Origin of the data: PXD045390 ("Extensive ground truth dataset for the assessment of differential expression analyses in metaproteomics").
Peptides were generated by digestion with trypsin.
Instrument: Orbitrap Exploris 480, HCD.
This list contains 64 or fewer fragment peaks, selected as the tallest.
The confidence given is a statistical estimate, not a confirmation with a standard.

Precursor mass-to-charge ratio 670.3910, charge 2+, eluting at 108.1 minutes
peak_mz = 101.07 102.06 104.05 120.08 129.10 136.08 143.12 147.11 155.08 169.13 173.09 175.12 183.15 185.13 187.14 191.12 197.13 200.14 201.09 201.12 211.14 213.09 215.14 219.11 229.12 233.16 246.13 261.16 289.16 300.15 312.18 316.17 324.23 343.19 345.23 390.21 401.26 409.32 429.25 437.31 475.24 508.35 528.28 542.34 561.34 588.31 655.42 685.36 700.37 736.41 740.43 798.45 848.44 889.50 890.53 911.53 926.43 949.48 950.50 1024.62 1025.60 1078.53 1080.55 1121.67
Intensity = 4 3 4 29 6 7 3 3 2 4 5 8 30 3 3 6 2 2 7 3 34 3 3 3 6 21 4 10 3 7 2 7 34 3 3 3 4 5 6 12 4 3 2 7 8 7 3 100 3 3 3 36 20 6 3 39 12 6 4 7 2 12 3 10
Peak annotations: y1 at 175.12, y3 at 345.23, y6 at 588.31, y7 at 685.36, y7^2 at 343.19, y8 at 798.45, y9 at 911.53, y10 at 1024.62, y11 at 1121.67, y11^2 at 561.34, b2 at 219.11, b3 at 316.17, b4 at 429.25, b5 at 542.34, b6 at 655.42, a2 at 191.12, internal PG at 155.08, internal PI-CO at 183.15, internal PI at 211.14, internal PII at 324.23, internal PIIL at 437.31, imm(F) at 120.08
Best candidate: FAPIILPGADVAR (99%)
Modifications: none
Elemental formula: C63H102N16O16
Calculated monoisotopic mass: 1338.7660 Da
Error: +1.1 ppm
Bonds covered: 8 of 12
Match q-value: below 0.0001
Residues the ladder does not order: F1-A2, G8-D10, V11-A12
Apparently also in the isolation window: FLETPYLWGGR, 2+, precursor 669.85. Ions: b2 at 261.16, y3 at 289.16, b3 at 390.21, y4 at 475.24, y7 at 848.44, y8 at 949.48, y9 at 1078.53